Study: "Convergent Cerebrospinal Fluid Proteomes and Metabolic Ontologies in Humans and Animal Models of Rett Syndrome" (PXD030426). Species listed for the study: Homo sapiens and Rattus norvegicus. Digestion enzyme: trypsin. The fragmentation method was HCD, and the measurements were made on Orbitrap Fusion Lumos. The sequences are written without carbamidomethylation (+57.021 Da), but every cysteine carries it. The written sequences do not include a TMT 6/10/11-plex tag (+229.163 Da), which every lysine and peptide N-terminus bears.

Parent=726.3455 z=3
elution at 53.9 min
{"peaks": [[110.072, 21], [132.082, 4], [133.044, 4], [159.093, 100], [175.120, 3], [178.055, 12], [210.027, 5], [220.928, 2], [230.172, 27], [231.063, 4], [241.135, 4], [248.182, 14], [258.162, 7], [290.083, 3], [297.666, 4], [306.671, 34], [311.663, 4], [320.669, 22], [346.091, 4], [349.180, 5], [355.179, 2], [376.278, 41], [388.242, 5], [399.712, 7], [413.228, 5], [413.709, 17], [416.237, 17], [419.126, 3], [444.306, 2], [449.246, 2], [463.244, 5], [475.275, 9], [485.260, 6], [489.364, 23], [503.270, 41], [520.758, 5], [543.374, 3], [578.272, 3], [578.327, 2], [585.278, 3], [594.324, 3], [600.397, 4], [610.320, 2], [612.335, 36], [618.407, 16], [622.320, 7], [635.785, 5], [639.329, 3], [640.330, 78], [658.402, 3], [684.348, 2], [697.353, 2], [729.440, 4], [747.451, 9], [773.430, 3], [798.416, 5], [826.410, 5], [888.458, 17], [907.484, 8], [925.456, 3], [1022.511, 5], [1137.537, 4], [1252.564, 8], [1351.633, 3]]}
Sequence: GESHWVDDDCEEIK
Est. probability: 99%
Competing matches: nothing close
Molecular formula: C87[13C]8H143N21[15N]2O33S
Intensity explained: 78%
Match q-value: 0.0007
Observed mass: 2176.015 Da
Residues the ladder does not order: G1-E2
Peak labels:
- 110.072: immonium H
- 133.044: immonium C(cam)
- 159.093: immonium W
- 230.172: intact tag
- 231.063: internal DD
- 290.083: internal CE
- 311.663: b4-H2O++
- 320.669: b4++
- 346.091: internal DDD
- 376.278: y1
- 388.242: a2
- 413.709: b5++
- 416.237: b2
- 419.126: internal CEE
- 463.244: b6++
- 475.275: a3
- 485.260: b3-H2O
- 489.364: y2
- 503.270: b3
- 520.758: b7++
- 578.272: b8++
- 600.397: y3-H2O
- 612.335: a4
- 618.407: y3
- 622.320: b4-H2O
- 635.785: b9++
- 640.330: b4
- 729.440: y4-H2O
- 747.451: y4
- 798.416: a5
- 826.410: b5
- 907.484: y5
- 1022.511: y6
- 1137.537: y7
- 1252.564: y8
- 1351.633: y9